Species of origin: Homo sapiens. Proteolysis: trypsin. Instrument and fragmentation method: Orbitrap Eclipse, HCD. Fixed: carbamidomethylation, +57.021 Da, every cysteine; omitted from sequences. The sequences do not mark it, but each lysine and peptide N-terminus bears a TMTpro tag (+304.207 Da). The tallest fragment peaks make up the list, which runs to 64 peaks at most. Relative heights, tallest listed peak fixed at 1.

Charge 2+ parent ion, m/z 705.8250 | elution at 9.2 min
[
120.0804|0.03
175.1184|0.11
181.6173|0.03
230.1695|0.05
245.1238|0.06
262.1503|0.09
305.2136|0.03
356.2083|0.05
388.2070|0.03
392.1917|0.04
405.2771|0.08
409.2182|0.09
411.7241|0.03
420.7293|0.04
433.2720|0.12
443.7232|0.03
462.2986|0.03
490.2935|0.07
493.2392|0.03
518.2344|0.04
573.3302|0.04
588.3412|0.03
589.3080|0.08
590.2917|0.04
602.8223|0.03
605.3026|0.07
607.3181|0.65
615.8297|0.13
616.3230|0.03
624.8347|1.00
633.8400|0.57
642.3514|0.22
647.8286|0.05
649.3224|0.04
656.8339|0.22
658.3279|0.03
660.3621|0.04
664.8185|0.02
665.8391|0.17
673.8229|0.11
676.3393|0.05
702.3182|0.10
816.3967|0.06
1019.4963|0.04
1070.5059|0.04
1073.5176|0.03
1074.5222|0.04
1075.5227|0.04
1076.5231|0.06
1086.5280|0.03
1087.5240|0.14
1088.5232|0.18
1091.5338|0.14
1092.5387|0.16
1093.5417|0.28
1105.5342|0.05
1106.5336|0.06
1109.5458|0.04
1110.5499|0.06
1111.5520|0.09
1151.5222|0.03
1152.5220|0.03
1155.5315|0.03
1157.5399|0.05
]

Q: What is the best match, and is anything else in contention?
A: QGM[Oxidation]S[Phospho]PTFSR
Confidence in the match: near certain

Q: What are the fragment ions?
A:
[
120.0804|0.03 immonium F
175.1184|0.11 y1
181.6173|0.03 ?
230.1695|0.05 ?
245.1238|0.06 y2-NH3
262.1503|0.09 y2
305.2136|0.03 cleaved tag
356.2083|0.05 ?
388.2070|0.03 ?
392.1917|0.04 y3-NH3
405.2771|0.08 a1
409.2182|0.09 y3
411.7241|0.03 ?
420.7293|0.04 ?
433.2720|0.12 b1
443.7232|0.03 ?
462.2986|0.03 a2
490.2935|0.07 b2
493.2392|0.03 y4-NH3
518.2344|0.04 ?
573.3302|0.04 b3-CH4SO
588.3412|0.03 ?
589.3080|0.08 y5-H2O
590.2917|0.04 y5-NH3
602.8223|0.03 ?
605.3026|0.07 ?
607.3181|0.65 y5
615.8297|0.13 ?
616.3230|0.03 ?
624.8347|1.00 ?
633.8400|0.57 ?
642.3514|0.22 ?
647.8286|0.05 ?
649.3224|0.04 ?
656.8339|0.22 precursor-H3PO4++
658.3279|0.03 ?
660.3621|0.04 ?
664.8185|0.02 ?
665.8391|0.17 ?
673.8229|0.11 precursor-CH4SO++
676.3393|0.05 y6-H3PO4
702.3182|0.10 ?
816.3967|0.06 ?
1019.4963|0.04 ?
1070.5059|0.04 ?
1073.5176|0.03 ?
1074.5222|0.04 ?
1075.5227|0.04 ?
1076.5231|0.06 ?
1086.5280|0.03 ?
1087.5240|0.14 ?
1088.5232|0.18 ?
1091.5338|0.14 ?
1092.5387|0.16 ?
1093.5417|0.28 ?
1105.5342|0.05 ?
1106.5336|0.06 ?
1109.5458|0.04 ?
1110.5499|0.06 ?
1111.5520|0.09 ?
1151.5222|0.03 ?
1152.5220|0.03 ?
1155.5315|0.03 ?
1157.5399|0.05 ?
]

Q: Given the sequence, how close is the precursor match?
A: From the calculated m/z, 705.8240, an error of +1.4 ppm follows.